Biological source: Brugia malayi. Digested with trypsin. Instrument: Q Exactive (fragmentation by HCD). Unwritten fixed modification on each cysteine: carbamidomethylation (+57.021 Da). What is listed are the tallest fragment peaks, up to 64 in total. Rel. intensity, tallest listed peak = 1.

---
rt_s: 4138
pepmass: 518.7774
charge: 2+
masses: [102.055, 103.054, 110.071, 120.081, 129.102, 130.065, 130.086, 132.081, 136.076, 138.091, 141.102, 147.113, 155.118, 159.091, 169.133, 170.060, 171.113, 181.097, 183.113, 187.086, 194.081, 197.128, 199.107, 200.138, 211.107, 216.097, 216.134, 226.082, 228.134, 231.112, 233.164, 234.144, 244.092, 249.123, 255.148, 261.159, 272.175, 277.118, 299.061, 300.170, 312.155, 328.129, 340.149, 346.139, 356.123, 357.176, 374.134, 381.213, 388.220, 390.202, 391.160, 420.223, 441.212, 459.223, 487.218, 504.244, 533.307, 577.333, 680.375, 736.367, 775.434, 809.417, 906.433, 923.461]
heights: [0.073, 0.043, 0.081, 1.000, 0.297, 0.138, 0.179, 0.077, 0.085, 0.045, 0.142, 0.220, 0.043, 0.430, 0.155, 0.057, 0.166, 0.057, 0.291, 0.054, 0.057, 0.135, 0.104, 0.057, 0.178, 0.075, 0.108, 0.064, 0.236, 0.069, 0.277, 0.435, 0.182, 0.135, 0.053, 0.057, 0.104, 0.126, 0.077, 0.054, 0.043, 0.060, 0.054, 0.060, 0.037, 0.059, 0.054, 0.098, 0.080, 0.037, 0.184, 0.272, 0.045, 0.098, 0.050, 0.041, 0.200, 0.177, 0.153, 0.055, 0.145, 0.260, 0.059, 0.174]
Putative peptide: LNEFLWSK
Reliability: high, 99%
Modifications: none
Molecular formula: C50H73N11O13
Monoisotopic mass: 1035.5389 Da
Precursor error: +1.3 ppm
Matched intensity: 67%
Cleavages seen: 7 of 7
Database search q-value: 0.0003
Observed mass: 1035.540 Da
Matched peaks:
m/z 120.081: imm F
m/z 234.144: y2+
m/z 159.091: imm W
m/z 129.102: y1-H2O+
m/z 233.164: internal FL-CO
m/z 420.223: y3+
m/z 809.417: y6+
m/z 228.134: b2+
m/z 147.113: y1+
m/z 533.307: y4+
m/z 391.160: internal NEF
m/z 244.092: internal NE
m/z 130.086: y1-NH3+
m/z 211.107: b2-NH3+
m/z 923.461: y7+
m/z 680.375: y5+
m/z 249.123: internal EF-CO
m/z 277.118: internal EF
m/z 216.134: y2-H2O+
m/z 272.175: internal LW-CO
m/z 216.097: internal NE-CO
m/z 102.055: imm E
m/z 226.082: internal NE-H2O
m/z 906.433: y7-NH3+
m/z 357.176: b3+
m/z 261.159: internal FL
m/z 200.138: a2+
m/z 340.149: b3-NH3+
m/z 300.170: internal LW
m/z 487.218: b4-NH3+
m/z 504.244: b4+
m/z 390.202: internal EFL